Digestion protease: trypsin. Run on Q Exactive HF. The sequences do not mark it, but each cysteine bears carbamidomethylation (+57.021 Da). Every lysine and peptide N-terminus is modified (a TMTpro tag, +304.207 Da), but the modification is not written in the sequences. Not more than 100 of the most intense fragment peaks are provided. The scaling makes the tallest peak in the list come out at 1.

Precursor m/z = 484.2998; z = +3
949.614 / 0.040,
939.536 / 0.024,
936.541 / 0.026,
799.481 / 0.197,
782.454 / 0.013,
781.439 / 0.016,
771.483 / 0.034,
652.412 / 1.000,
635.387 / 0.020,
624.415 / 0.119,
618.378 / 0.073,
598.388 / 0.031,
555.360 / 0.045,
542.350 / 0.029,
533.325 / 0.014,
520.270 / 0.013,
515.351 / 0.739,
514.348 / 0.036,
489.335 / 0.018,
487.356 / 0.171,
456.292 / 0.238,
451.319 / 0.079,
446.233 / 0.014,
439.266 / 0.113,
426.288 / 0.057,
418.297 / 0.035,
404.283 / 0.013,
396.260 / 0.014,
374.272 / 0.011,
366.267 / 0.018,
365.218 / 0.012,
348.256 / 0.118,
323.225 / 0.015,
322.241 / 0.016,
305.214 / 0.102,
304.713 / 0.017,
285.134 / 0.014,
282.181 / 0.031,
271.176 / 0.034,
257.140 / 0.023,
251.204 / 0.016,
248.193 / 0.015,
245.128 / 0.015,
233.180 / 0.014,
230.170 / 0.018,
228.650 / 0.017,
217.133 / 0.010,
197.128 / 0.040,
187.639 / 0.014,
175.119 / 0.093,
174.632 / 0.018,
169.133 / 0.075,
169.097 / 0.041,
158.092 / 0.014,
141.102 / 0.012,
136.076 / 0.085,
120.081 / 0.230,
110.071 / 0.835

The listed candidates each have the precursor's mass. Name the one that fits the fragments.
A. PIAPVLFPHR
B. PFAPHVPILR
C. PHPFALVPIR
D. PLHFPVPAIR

D, peptide PLHFPVPAIR. Count of matched b and y ions: 3 for A, 1 for B, 1 for C and 8 for D.

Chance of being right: 0.99
Peaks accounted for:
m/z 175.12: y(1) +R
m/z 456.29: y(4) +PAI
m/z 228.65: y(4)++
m/z 555.36: y(5) +V
m/z 936.54: y(8) +HFP
m/z 515.35: b(2) +PL
m/z 652.41: b(3) +H
m/z 799.48: b(4) +F
m/z 158.09: y(1)-NH3
m/z 271.18: y(2)-NH3
m/z 439.27: y(4)-NH3
m/z 635.39: y(6)-NH3
m/z 782.45: y(7)-NH3
m/z 374.27: a(1)
m/z 487.36: a(2)
m/z 624.42: a(3)
m/z 771.48: a(4)
m/z 141.10: int. PA-CO
m/z 169.10: int. PA
m/z 169.13: int. PV-CO
m/z 197.13: int. PV
m/z 217.13: int. FP-CO
m/z 245.13: int. FP
m/z 257.14: int. HF-CO
m/z 282.18: int. PAI
m/z 285.13: int. HF
m/z 365.22: int. PVPA
m/z 110.07: imm(H)
m/z 120.08: imm(F)
m/z 305.21: tag ion